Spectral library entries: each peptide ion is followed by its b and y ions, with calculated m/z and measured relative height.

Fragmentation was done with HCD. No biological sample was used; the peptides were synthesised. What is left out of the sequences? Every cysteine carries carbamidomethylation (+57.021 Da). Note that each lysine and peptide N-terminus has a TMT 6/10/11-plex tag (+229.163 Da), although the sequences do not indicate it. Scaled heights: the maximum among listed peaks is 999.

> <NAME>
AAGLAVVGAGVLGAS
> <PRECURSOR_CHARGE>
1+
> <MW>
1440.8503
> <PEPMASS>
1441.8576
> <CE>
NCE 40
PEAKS
301.207 [280] "b1" / 372.244 [260] "b2" / 429.266 [659] "b3" / 542.350 [829] "b4" / 613.387 [999] "b5" /
712.456 [320] "b6" / 811.524 [90] "b7" / 868.545 [70] "b8" / 939.582 [30] "b9" / 996.604 [30] "b10"

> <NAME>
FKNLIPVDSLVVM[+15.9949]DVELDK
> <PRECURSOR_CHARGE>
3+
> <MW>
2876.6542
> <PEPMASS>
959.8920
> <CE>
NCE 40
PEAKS
376.276 [619] "y1" / 377.239 [30] "b1" / 424.773 [330] "b3(2+)" / 481.315 [769] "b4(2+)" / 491.303 [230] "y2" /
537.857 [999] "b5(2+)" / 586.384 [70] "b6(2+)" / 604.387 [230] "y3" / 635.918 [120] "b7(2+)" / 693.431 [470] "b8(2+)" /
733.429 [230] "y4" / 736.948 [360] "b9(2+)" / 793.490 [80] "b10(2+)" / 832.498 [170] "y5" / 843.024 [20] "b11(2+)" /
848.539 [240] "b3" / 947.525 [160] "y6" / 961.624 [380] "b4" / 1074.708 [509] "b5" / 1094.560 [30] "y7" /
1193.629 [20] "y8" / 1270.829 [20] "b7" / 1385.856 [50] "b8" / 1472.888 [30] "b9"

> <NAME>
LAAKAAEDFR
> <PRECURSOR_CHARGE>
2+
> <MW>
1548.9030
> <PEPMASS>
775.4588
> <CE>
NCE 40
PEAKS
175.119 [190] "y1" / 322.187 [999] "y2" / 343.254 [140] "b1" / 414.291 [100] "b2" / 437.214 [50] "y3" /
457.315 [20] "b5(2+)" / 485.328 [70] "b3" / 492.834 [20] "b6(2+)" / 557.355 [20] "b7(2+)" / 604.335 [10] "y9(2+)" /
614.869 [100] "b8(2+)" / 637.294 [20] "y5" / 688.403 [20] "b9(2+)" / 708.331 [40] "y6" / 842.586 [80] "b4" /
913.624 [50] "b5" / 984.661 [30] "b6" / 1065.589 [20] "y7" / 1113.703 [40] "b7" / 1136.626 [30] "y8" /
1207.663 [80] "y9" / 1228.730 [210] "b8"

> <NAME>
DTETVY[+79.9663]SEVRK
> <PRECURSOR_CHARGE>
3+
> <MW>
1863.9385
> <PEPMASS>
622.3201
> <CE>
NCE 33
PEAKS
266.692 [120] "y2(2+)" / 316.226 [999] "y3(2+)" / 345.197 [250] "b1" / 376.276 [270] "y1" / 380.748 [40] "y4(2+)" /
424.264 [40] "y5(2+)" / 446.245 [50] "b2" / 545.778 [50] "y6(2+)" / 575.287 [190] "b3" / 645.836 [260] "y8(2+)" /
676.335 [150] "b4" / 710.358 [60] "y9(2+)" / 745.342 [140] "b10(2+)" / 760.882 [270] "y10(2+)" / 775.404 [210] "b5" /
1018.433 [40] "b6" / 1105.465 [20] "b7" / 1234.508 [70] "b8"

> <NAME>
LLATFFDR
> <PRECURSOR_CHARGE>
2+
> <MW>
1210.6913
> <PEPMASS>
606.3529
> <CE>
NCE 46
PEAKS
175.119 [999] "y1" / 290.146 [60] "y2" / 343.254 [500] "b1" / 437.214 [50] "y3" / 456.338 [350] "b2" /
527.375 [440] "b3" / 584.283 [50] "y4" / 628.423 [330] "b4" / 685.330 [50] "y5" / 756.367 [80] "y6" /
775.492 [40] "b5" / 869.452 [90] "y7"

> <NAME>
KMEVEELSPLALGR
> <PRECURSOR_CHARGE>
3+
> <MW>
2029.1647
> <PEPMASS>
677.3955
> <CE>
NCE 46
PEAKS
175.119 [539] "y1" / 232.140 [140] "y2" / 294.218 [210] "b1(2+)" / 313.703 [20] "y6(2+)" / 345.224 [110] "y3" /
359.738 [190] "b2(2+)" / 416.262 [270] "y4" / 424.259 [999] "b3(2+)" / 473.793 [250] "b4(2+)" / 529.346 [170] "y5" /
538.315 [829] "b5(2+)" / 587.428 [160] "b1" / 602.836 [919] "b6(2+)" / 626.398 [420] "y6" / 659.378 [250] "b7(2+)" /
702.894 [250] "b8(2+)" / 713.430 [280] "y7" / 718.469 [60] "b2" / 826.515 [230] "y8" / 847.511 [180] "b3" /
946.580 [50] "b4" / 955.557 [140] "y9" / 1075.622 [100] "b5" / 1084.600 [110] "y10" / 1183.668 [110] "y11" /
1204.665 [120] "b6" / 1312.711 [50] "y12" / 1317.749 [20] "b7" / 1443.751 [70] "y13"

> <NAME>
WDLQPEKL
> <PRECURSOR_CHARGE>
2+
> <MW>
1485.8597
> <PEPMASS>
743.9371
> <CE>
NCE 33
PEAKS
416.250 [220] "b1" / 489.360 [200] "y2" / 531.276 [669] "b2" / 618.402 [30] "y3" / 644.361 [250] "b3" /
678.390 [340] "b7(2+)" / 715.455 [999] "y4" / 772.419 [719] "b4" / 843.514 [140] "y5" / 869.472 [10] "b5" /
956.598 [250] "y6" / 998.514 [80] "b6" / 1071.625 [150] "y7"

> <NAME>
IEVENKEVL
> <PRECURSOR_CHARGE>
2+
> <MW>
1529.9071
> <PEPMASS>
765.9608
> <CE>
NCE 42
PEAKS
231.170 [100] "y2" / 343.254 [500] "b1" / 472.297 [999] "b2" / 571.365 [300] "b3" / 586.358 [160] "b6(2+)" /
650.879 [340] "b7(2+)" / 700.408 [430] "b4" / 717.471 [140] "y4" / 814.451 [200] "b5" / 960.556 [120] "y6" /
1059.625 [90] "y7" / 1188.667 [110] "y8"

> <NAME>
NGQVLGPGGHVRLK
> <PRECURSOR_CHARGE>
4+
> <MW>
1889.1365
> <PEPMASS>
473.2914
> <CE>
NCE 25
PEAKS
364.900 [260] "y8(3+)" / 376.276 [10] "y1" / 383.907 [170] "y9(3+)" / 401.235 [10] "b2" / 421.601 [50] "y10(3+)" /
469.809 [20] "y6(2+)" / 498.319 [80] "y7(2+)" / 529.293 [330] "b3" / 546.846 [490] "y8(2+)" / 575.356 [999] "y9(2+)" /
628.362 [470] "b4" / 631.898 [280] "y10(2+)" / 681.433 [40] "y11(2+)" / 741.446 [60] "b5" / 798.467 [60] "b6"

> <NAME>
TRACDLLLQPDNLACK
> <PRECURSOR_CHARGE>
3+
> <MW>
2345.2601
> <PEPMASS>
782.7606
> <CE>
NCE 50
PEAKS
244.163 [40] "b2(2+)" / 279.682 [20] "b3(2+)" / 331.218 [50] "b1" / 359.697 [40] "b4(2+)" / 376.276 [230] "y1" /
417.210 [999] "b5(2+)" / 473.753 [110] "b6(2+)" / 487.319 [50] "b2" / 530.295 [50] "b7(2+)" / 536.306 [180] "y2" /
558.356 [40] "b3" / 607.344 [140] "y3" / 718.387 [40] "b4" / 720.428 [30] "y4" / 833.414 [569] "b5" /
930.481 [40] "y14(2+)" / 946.498 [100] "b6" / 949.497 [10] "y6" / 1046.550 [10] "y7" / 1059.582 [60] "b7" /
1172.666 [10] "b8"